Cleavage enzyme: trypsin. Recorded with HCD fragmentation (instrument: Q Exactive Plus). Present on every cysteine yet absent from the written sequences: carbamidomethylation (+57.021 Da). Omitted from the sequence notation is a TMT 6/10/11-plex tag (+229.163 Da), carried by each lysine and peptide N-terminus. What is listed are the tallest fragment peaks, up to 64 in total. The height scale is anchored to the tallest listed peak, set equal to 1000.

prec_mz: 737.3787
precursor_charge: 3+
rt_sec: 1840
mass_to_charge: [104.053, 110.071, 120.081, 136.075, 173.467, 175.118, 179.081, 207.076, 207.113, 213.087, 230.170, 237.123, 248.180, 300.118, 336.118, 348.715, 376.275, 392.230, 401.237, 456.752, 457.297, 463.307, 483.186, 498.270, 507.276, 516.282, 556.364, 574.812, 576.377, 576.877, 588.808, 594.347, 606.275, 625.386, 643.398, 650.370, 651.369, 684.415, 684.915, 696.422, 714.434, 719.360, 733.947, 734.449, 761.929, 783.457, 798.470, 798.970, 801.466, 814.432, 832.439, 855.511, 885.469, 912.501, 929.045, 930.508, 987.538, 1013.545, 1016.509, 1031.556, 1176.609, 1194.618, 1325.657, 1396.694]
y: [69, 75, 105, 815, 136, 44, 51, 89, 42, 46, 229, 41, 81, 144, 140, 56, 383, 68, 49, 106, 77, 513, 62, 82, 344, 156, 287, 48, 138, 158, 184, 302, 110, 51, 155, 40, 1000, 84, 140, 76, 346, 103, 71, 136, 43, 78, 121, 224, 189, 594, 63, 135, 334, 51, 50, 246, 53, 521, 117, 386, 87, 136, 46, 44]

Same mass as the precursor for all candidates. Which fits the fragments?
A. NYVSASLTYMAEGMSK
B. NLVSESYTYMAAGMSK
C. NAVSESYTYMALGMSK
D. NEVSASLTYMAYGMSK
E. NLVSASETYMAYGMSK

Option E, NLVSASETYMAYGMSK. b and y ions that find a matching peak: 5 for A, 7 for B, 4 for C, 12 for D and 17 for E.

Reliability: 0.99
Peaks accounted for: 651.369 y4+; 136.075 imm Y; 814.432 y5+; 1013.545 b8-H2O+; 463.307 y2+; 1031.556 b8+; 376.275 y1+; 714.434 b5+; 885.469 y6+; 594.347 y3+; 556.364 b3+; 930.508 b7+; 230.170 cleaved tag; 801.466 b6+; 643.398 b4+; 1194.618 b9+; 1016.509 y7+; 1176.609 b9-H2O+; 783.457 b6-H2O+; 457.297 b2+; 696.422 b5-H2O+; 104.053 imm M; 912.501 b7-H2O+; 625.386 b4-H2O+; 1325.657 b10+; 1396.694 b11+